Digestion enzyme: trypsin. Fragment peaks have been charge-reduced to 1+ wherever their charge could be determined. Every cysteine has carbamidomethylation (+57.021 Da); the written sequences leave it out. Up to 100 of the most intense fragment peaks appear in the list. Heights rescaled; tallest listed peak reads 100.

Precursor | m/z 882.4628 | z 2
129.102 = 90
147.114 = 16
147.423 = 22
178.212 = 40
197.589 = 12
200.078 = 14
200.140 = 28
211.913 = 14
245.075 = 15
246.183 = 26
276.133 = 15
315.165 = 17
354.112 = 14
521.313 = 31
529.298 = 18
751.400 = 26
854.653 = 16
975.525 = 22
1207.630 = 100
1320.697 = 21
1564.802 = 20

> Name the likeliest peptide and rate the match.
1) AKDELSQQLTEFQVK: 99%

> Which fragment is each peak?
y10 (1207.630); y1-18 (129.102); y4 (521.313); b2 (200.140); y2 (246.183); y6 (751.400); y8-17 (975.525); y11 (1320.697); y13 (1564.802); b3 (315.165); y1 (147.114); internal FQ (276.133)

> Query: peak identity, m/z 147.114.
At m/z 147.114: y1, corresponding to the last residue (K), charge 1+.

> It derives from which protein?
Uncharacterized protein LOC118276831 isoform X1 (LOC118276831, A0A9R0E061, Spodoptera frugiperda), residues 571 to 585 (not unique: other genes encoding it, 2).

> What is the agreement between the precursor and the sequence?
With a calculated m/z of 882.4623, the error comes to +0.5 ppm.